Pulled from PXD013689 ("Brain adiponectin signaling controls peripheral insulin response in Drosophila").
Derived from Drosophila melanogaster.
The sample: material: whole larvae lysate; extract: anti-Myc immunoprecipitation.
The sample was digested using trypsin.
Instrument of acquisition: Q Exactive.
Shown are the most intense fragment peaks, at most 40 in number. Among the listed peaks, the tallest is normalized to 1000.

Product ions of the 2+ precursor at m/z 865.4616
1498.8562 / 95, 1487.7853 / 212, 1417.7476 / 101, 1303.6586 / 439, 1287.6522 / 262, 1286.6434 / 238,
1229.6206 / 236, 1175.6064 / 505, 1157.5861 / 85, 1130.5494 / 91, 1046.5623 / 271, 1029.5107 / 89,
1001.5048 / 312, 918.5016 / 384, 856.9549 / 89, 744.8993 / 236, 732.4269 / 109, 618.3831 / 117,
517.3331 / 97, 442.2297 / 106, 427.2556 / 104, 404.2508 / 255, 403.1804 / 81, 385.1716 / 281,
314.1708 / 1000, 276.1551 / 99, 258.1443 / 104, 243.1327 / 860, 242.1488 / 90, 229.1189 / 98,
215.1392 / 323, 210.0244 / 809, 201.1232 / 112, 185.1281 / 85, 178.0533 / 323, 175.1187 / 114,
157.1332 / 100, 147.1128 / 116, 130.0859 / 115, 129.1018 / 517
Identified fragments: y1 +K = 147.1128 | y2 +E = 276.1551 | y3 +K = 404.2508 | y4 +L = 517.3331 | y5 +T = 618.3831 | y6 +N = 732.4269 | y7 +W = 918.5016 | y8 +Q = 1046.5623 | y9 +E = 1175.6064 | y10 +Q = 1303.6586 | y12 +AL = 1487.7853 | b2 +LE = 243.1327 | b3 +A = 314.1708 | b4 +L = 427.2556 | y1-H2O = 129.1018 | y1-NH3 = 130.0859 | y2-H2O = 258.1443 | y9-H2O = 1157.5861 | y10-NH3 = 1286.6434 | a2 = 215.1392 | precursor-NH3 2+ = 856.9549 | internal AL-CO = 157.1332 | internal AL = 185.1281 | internal LQ = 242.1488 | internal EALQ = 442.2297 | y10-NH3 M+1 = 1287.6522
Proposed peptides:
* LEALQEQWNTLKEK [firm, 99%]
Molecular formula: C77H124N20O25 | Matched intensity: 69% | From protein: Spectrin alpha chain (alpha-Spec, P13395) | Residues: 868-881 | Taxon: Drosophila melanogaster | Observed mass: 1728.909 Da